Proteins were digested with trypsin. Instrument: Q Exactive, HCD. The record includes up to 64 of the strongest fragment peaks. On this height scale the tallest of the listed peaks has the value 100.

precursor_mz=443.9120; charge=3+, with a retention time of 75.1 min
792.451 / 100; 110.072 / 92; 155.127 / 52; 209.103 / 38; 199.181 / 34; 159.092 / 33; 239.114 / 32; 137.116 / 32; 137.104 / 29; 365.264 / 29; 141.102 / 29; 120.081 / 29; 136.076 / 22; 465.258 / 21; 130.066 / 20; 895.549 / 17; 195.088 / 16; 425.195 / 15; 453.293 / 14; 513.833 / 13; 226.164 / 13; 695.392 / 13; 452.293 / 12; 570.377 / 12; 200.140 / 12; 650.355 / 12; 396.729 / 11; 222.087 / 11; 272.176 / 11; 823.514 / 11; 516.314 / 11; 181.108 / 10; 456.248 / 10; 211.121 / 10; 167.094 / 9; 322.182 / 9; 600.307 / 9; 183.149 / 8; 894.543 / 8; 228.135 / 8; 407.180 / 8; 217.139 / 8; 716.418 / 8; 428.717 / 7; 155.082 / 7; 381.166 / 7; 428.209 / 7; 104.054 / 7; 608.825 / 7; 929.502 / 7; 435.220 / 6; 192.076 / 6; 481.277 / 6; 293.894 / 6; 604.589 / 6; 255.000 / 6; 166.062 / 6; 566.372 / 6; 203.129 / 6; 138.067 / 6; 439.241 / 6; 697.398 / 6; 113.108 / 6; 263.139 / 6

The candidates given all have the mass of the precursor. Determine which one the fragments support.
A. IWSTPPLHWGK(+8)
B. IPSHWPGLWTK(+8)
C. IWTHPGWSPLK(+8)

Answer: C
b and y ions matched: 2 for A, 2 for B and 9 for C.

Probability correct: 99%
Fragment assignments: 792.45: y7, 110.07: imm H, 155.13: y1, 159.09: imm W, 137.12: y1-18, 365.26: y3, 465.26: y8^2+, 425.20: internal WTH, 695.39: y6, 452.29: y4, 396.73: y7^2+, 272.18: a2, 456.25: y8-18^2+, 600.31: y10-17^2+, 407.18: internal WTH-18, 608.83: y10^2+, 929.50: y8